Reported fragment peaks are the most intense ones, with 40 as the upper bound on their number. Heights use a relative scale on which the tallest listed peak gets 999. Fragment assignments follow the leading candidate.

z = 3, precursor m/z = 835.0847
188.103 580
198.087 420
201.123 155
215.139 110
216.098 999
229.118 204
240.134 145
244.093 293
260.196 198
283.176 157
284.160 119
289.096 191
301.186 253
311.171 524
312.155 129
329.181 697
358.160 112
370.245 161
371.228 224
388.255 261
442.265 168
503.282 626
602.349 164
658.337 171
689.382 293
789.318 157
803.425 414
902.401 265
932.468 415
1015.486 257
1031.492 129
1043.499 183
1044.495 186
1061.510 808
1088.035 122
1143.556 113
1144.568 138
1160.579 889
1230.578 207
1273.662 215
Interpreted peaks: 260.196 y(2) +IK; 388.255 y(3) +Q; 503.282 y(4) +D; 602.349 y(5) +V; 689.382 y(6) +S; 803.425 y(7) +N; 932.468 y(8) +E; 1061.510 y(9) +E; 1160.579 y(10) +V; 1273.662 y(11) +I; 1031.492 y(17)²⁺; 1088.035 y(18)²⁺ +L; 1144.568 y(19)²⁺ +L; 216.098 b(2) +NT; 329.181 b(3) +L; 442.265 b(4) +L; 1230.578 b(10); 370.245 y(3)-H2O; 371.228 y(3)-NH3; 1043.499 y(9)-H2O; 1143.556 y(10)-NH3; 198.087 b(2)-H2O; 311.171 b(3)-H2O; 312.155 b(3)-NH3; 188.103 a(2); 301.186 a(3); 201.123 LD-CO internal; 215.139 TL internal; 229.118 LD internal; 244.093 EN internal; 289.096 QC[Carbamidomethyl] internal; 358.160 LDE internal; 1044.495 y(9)-H2O 13C
Candidate: NTLLDEKQC[Carbamidomethyl]QIVEENSVDQIK
ID confidence: almost certain
Modifications: carbamidomethylation on C9
Bonds covered: 13 of 20
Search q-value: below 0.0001
Protein: DNA-directed RNA polymerase subunit beta' (rpoC, B6ENR2)
Location: 861-881
Taxon: Aliivibrio salmonicida
Measured neutral mass: 2502.232 Da
Residues whose order the peaks leave open: N1-T2, D5-Q10, I20-K21

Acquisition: The sample material stems from Aliivibrio salmonicida LFI1238. The protease used was trypsin. Fragmentation: HCD; instrument: Q Exactive.